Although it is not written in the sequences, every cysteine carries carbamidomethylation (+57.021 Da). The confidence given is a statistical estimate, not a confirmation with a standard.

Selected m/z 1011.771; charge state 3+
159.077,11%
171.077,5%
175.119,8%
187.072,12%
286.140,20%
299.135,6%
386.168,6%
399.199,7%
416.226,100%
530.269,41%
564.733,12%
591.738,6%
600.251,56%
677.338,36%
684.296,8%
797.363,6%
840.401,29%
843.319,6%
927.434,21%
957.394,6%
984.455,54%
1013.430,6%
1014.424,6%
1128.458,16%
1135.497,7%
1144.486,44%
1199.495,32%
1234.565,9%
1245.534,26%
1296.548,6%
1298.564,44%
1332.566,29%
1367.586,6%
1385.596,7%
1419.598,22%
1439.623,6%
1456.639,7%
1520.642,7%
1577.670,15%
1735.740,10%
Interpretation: DAVINHM(+15.99)CGNAVSAGTSSTCGSYFNPGSR (confidence 99%)
Monoisotopic mass: 3032.2811 Da; Cleavages seen: 22 of 28; Residues whose order the peaks leave open: D1-A2, I4-M7, P26-S28
Peak labels: y1 175.119; y4 416.226; y5 530.269; y6 677.338; y7 840.401; y8 927.434; y9 984.455; y10 1144.486; y11 1245.534; y12 1332.566; y13 1419.598; y14 1520.642; y15 1577.670; y17 1735.740; b2 187.072; b3 286.140; b7 797.363; b8 957.394; b9 1014.424; b10 1128.458; b10 2+ 564.733; b11 1199.495; b11 2+ 600.251; b12 1298.564; b13 1385.596; b14 1456.639; y4-NH3 399.199; b11-CH4SO 1135.497; b11-NH3 2+ 591.738; b12-CH4SO 1234.565; b13-H2O 1367.586; b13-H2O 2+ 684.296; a2 159.077

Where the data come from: Derived from Homo sapiens. Recorded for this sample: material: stimulated saliva; extract: LysC and trypsin digest; method: nano-LC C18 reversed phase, Q Exactive HF, top12 DDA HCD. MS2 fragmentation method: HCD.